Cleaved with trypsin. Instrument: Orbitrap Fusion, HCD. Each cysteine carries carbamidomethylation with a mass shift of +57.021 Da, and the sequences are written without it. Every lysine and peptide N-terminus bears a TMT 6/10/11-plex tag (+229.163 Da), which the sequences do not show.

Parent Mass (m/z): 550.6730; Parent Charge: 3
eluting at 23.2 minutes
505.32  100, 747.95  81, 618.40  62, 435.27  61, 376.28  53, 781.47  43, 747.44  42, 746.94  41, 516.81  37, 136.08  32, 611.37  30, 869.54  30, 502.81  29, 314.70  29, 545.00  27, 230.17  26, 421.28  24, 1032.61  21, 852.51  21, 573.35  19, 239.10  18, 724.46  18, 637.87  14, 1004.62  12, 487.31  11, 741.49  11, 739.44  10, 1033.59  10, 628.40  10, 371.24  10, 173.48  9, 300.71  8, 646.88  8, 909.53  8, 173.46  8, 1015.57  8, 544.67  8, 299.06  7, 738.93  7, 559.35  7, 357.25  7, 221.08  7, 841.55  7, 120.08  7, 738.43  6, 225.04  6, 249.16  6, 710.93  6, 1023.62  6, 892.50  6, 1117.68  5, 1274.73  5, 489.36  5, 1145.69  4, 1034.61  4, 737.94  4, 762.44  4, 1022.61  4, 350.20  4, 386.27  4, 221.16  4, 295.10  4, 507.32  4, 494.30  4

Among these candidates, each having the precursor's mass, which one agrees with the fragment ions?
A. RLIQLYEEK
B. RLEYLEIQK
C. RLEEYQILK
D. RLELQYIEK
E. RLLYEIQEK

The answer is D. Matches among the b and y ions: 7 for A, 8 for B, 8 for C, 19 for D and 7 for E.

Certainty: confident, 99%
Peak labels: [(136.08, "imm. Y"), (230.17, "whole tag"), (314.70, "b3++"), (371.24, "b4++"), (376.28, "y1"), (386.27, "b1"), (435.27, "b5++"), (487.31, "y2-H2O"), (502.81, "y6-H2O++"), (505.32, "y2"), (516.81, "b6++"), (544.67, "p-H2O+++"), (545.00, "p-NH3+++"), (573.35, "b7++"), (611.37, "b3-NH3"), (618.40, "y3"), (628.40, "b3"), (637.87, "b8++"), (724.46, "b4-NH3"), (741.49, "b4"), (781.47, "y4"), (841.55, "a5"), (852.51, "b5-NH3"), (869.54, "b5"), (892.50, "y5-NH3"), (909.53, "y5"), (1004.62, "a6"), (1015.57, "b6-NH3"), (1022.61, "y6"), (1032.61, "b6"), (1145.69, "b7"), (1274.73, "b8")]